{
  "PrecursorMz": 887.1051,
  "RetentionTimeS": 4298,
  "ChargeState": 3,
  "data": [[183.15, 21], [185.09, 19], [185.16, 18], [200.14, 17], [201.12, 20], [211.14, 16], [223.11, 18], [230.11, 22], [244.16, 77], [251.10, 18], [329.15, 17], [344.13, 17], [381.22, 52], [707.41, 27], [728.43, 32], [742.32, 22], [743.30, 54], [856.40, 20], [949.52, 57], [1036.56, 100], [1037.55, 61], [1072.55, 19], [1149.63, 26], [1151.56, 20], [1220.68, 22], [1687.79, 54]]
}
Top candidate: QTMADNVLVGSYC(+57.02)ALSNQGGLVHPK
Reliability: 90%
Alternative assignments: none
Modifications: carbamidomethylation on C13 | Elemental formula: C113H183N33O37S2 | Explained intensity: 74% | Bond coverage: 9 of 24 | Stretches of unproven order: Q1-T2, M3-V9, G10-C13, N17-Q18, G19-V22, P24-K25
Peak assignments: 201.12 -> int. LS, 223.11 -> int. SY-CO, 230.11 -> b2, 244.16 -> y2, 251.10 -> int. SY, 329.15 -> int. DNV, 344.13 -> b3-NH3, 381.22 -> y3, 707.41 -> y7, 742.32 -> b7-H2O, 743.30 -> b7-NH3, 856.40 -> b8-NH3, 949.52 -> y9, 1036.56 -> y10, 1149.63 -> y11, 1220.68 -> y12, 1687.79 -> y16

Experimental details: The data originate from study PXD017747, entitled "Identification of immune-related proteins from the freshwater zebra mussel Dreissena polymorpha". The sample analysed here came from Dreissena polymorpha. Enzyme used for proteolysis: trypsin. Measurements were performed with Q Exactive HF as the instrument.